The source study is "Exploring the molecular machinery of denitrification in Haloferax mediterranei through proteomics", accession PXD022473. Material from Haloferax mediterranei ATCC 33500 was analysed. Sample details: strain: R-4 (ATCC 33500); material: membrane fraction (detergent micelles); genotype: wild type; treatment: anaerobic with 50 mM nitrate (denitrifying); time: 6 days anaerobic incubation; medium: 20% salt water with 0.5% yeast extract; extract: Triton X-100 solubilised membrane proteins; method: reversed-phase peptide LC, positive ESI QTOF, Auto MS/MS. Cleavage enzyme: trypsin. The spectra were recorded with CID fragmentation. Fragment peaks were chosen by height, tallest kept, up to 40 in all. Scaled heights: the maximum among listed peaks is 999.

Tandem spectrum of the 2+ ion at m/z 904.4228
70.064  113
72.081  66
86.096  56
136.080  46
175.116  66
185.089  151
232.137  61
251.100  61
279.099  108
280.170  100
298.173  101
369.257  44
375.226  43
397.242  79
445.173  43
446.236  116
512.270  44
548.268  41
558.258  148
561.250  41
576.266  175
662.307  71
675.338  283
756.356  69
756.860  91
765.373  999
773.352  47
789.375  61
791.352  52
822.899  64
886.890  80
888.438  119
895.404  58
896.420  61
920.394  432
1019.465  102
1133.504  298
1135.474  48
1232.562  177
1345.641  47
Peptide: YDPSLVNVEETDDVGR, probability 0.99
Elemental formula: C76H118N20O31; Share of listed intensity explained: 86%; Cleavages seen: 12 of 15; Protein match: ABC transporter substrate-binding protein (dppA, I3R0P6); Protein's organism: Haloferax mediterranei; Residues the ladder does not order: P3-S4, T11-D12, D13-V14
Fragment ions:
175.116	y1
232.137	y2
446.236	y4
662.307	y6
791.352	y7
920.394	y8
1019.465	y9
1133.504	y10
1232.562	y11
1345.641	y12
765.373	y14^2+
822.899	y15^2+
279.099	b2
576.266	b5
675.338	b6
789.375	b7
888.438	b8
773.352	y7-H2O
756.356	y14-H2O^2+
756.860	y14-NH3^2+
445.173	b4-H2O
558.258	b5-H2O
251.100	a2
548.268	a5
895.404	p-H2O^2+
298.173	internal-PSL
397.242	internal-PSLV
70.064	imm. P
72.081	imm. V
86.096	imm. L/I